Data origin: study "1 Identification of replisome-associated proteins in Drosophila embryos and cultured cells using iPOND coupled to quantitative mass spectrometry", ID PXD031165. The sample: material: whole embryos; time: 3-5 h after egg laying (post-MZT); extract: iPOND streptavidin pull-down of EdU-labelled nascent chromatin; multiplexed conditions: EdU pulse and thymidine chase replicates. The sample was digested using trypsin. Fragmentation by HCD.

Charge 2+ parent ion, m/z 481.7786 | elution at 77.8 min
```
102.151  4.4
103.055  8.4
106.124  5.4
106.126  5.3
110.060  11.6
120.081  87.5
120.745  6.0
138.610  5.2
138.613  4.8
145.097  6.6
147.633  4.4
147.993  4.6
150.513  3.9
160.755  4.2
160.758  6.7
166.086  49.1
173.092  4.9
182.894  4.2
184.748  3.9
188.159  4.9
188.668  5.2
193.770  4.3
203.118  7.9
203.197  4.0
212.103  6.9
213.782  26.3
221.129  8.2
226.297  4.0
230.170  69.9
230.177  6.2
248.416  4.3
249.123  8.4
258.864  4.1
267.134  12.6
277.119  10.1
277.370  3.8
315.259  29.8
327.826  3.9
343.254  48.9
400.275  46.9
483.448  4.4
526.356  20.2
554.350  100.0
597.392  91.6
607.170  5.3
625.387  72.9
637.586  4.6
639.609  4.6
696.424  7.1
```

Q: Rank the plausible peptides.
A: (tmt)-LGPGAATF - 0.99

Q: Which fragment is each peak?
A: 120.081 imm. F, 145.097 int(AT-28), 166.086 y1, 173.092 int(AT), 212.103 int(GPG), 230.170 tag ion, 249.123 y2-18, 267.134 y2, 315.259 a1, 343.254 b1, 400.275 b2, 526.356 a4, 554.350 b4, 597.392 a5, 625.387 b5, 696.424 b6

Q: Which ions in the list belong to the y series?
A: y1 and y2.

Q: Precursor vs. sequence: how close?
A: Since the calculated m/z is 481.7791, the error works out to -1.0 ppm.